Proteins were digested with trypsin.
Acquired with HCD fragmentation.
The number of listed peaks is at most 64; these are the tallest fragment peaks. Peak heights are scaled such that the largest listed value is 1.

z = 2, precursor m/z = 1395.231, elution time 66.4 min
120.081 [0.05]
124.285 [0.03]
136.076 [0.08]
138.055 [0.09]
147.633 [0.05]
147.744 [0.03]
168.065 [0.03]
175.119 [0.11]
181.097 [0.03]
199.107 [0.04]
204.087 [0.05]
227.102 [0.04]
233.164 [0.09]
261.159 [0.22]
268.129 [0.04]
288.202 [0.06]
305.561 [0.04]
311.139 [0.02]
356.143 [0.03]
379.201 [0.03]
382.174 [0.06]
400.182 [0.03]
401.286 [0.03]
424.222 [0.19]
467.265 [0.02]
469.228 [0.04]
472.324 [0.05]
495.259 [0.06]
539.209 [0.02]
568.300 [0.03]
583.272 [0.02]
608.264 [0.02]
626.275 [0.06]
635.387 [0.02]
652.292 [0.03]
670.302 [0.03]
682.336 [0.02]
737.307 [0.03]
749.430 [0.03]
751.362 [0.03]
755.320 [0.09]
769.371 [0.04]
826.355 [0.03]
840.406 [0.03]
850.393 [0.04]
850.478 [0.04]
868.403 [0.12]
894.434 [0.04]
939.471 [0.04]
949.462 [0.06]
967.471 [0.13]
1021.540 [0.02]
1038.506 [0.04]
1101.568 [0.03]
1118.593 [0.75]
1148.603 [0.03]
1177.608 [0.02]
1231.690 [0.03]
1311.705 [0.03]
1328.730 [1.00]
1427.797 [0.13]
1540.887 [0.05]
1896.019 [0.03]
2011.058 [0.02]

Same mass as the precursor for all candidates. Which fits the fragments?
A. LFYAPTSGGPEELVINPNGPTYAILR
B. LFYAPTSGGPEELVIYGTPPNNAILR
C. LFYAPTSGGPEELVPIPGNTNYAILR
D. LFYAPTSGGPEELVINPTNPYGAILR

C
Matched b and y ions per candidate: 13 for A, 12 for B, 17 for C and 12 for D.

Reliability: high
Marked peaks:
1328.73 y12
1118.59 y10
261.16 b2
424.22 b3
1427.80 y13
175.12 y1
233.16 a2
136.08 Y immonium
288.20 y2
382.17 internal-FYA
495.26 b4
472.32 y4
120.08 F immonium
1540.89 y14
227.10 internal-PE
894.43 b9
850.48 y7
199.11 internal-PT
469.23 internal-PEEL
401.29 y3
749.43 y6
1101.57 y10-NH3
356.14 internal-PEE
1311.71 y12-NH3
400.18 internal-PTSGG
568.30 internal-PEELV
181.10 internal-PT-H2O
1896.02 y17
1021.54 y9
311.14 internal-FY
635.39 y5
467.27 a4